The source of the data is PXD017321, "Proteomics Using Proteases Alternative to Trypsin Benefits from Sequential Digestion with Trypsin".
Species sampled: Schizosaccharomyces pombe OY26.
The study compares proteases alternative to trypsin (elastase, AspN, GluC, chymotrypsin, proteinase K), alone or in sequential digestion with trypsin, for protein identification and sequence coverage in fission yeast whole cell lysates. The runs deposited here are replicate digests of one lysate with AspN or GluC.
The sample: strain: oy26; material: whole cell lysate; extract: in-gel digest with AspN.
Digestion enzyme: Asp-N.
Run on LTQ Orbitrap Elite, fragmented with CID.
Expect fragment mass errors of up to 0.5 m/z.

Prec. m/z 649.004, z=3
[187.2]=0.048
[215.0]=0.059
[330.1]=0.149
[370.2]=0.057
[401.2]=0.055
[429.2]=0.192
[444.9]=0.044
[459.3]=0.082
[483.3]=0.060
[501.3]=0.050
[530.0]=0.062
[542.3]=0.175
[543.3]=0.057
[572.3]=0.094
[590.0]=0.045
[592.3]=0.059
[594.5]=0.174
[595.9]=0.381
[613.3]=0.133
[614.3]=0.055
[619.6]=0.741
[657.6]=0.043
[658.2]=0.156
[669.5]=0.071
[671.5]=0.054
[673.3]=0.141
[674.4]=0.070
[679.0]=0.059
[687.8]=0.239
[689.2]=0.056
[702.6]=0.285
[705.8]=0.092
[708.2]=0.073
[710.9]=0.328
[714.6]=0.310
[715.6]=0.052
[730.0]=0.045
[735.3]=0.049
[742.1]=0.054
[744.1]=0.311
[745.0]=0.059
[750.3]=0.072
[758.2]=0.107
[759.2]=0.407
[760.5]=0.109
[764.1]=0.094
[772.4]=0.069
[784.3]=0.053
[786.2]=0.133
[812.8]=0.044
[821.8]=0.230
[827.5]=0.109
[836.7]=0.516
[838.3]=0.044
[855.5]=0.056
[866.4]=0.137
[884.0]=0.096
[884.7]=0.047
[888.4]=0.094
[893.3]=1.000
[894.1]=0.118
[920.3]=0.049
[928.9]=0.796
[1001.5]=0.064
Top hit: DVDVIMSKLGEGELGQLAA
Estimated confidence: 99%
Modified residues: none
Theoretical neutral mass: 1943.9874 Da
Bond coverage: 16 of 18
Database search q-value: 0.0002
Observed mass: 1943.990 Da
Residues the ladder does not order: D1-V2, G12-E13
Labelled peaks:
[187.2]=0.048 none
[215.0]=0.059 b2
[330.1]=0.149 b3
[370.2]=0.057 none
[401.2]=0.055 a4
[429.2]=0.192 b4
[444.9]=0.044 none
[459.3]=0.082 y5
[483.3]=0.060 none
[501.3]=0.050 b9++
[530.0]=0.062 b10++
[542.3]=0.175 b5
[543.3]=0.057 b5 13C
[572.3]=0.094 y6
[590.0]=0.045 none
[592.3]=0.059 none
[594.5]=0.174 b11++
[595.9]=0.381 none
[613.3]=0.133 none
[614.3]=0.055 none
[619.6]=0.741 none
[657.6]=0.043 none
[658.2]=0.156 none
[669.5]=0.071 none
[671.5]=0.054 none
[673.3]=0.141 b6
[674.4]=0.070 b6 13C
[679.0]=0.059 none
[687.8]=0.239 b13++
[689.2]=0.056 none
[702.6]=0.285 y14++
[705.8]=0.092 none
[708.2]=0.073 none
[710.9]=0.328 none
[714.6]=0.310 none
[715.6]=0.052 none
[730.0]=0.045 none
[735.3]=0.049 none
[742.1]=0.054 none
[744.1]=0.311 b14++
[745.0]=0.059 none
[750.3]=0.072 none
[758.2]=0.107 y8
[759.2]=0.407 y15++
[760.5]=0.109 b7
[764.1]=0.094 none
[772.4]=0.069 b15++
[784.3]=0.053 none
[786.2]=0.133 none
[812.8]=0.044 none
[821.8]=0.230 none
[827.5]=0.109 b16-H2O++
[836.7]=0.516 b16++
[838.3]=0.044 none
[855.5]=0.056 none
[866.4]=0.137 y17++
[884.0]=0.096 b17-H2O++
[884.7]=0.047 none
[888.4]=0.094 b8
[893.3]=1.000 b17++
[894.1]=0.118 none
[920.3]=0.049 none
[928.9]=0.796 b18++
[1001.5]=0.064 b9